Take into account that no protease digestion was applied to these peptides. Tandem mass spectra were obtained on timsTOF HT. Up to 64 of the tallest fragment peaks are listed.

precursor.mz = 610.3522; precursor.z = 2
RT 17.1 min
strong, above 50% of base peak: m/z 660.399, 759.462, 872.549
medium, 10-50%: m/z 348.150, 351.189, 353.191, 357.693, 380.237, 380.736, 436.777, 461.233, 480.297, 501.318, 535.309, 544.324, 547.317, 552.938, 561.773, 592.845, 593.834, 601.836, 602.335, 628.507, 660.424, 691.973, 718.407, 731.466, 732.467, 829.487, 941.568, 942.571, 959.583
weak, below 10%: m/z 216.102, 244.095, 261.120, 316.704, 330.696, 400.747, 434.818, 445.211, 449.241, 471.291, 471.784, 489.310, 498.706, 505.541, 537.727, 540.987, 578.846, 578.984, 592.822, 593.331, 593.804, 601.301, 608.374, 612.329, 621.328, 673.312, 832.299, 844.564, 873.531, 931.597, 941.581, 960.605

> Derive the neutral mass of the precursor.
The m/z less the proton mass (1.00728), all multiplied by 2, is 1218.690 Da.

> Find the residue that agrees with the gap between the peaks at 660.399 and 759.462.
Observed 99.063, residue mass 99.068, matched to valine (V).

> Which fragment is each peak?
y2 +QN (261.120) | y3 +S (348.150) | y4 +L (461.233) | b3 +GHR (351.189) | b5 +PV (547.317) | b6 +L (660.399) | b6^2 (330.696) | b7 +V (759.462) | b7^2 (380.237) | b8 +L (872.549) | b8^2 (436.777) | b9 +S (959.583) | b9^2 (480.297) | b10^2 +Q (544.324) | y2-NH3 (244.095) | b9-H2O (941.568) | b9-H2O^2 (471.291) | b9-NH3^2 (471.784) | b10-H2O^2 (535.309) | a7 (731.466) | prec-NH3^2 (601.836) | prec-NH3^2 M+1 (602.335)

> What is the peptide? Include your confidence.
#1 GHRPVLVLSQN, 0.99

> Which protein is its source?
T-complex protein 1 subunit gamma (Cct3, P80318), residues 3 to 13; the same sequence is also encoded elsewhere (other genes: 1).

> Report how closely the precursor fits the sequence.
Error in ppm: +5.4 (calculated m/z 610.3489).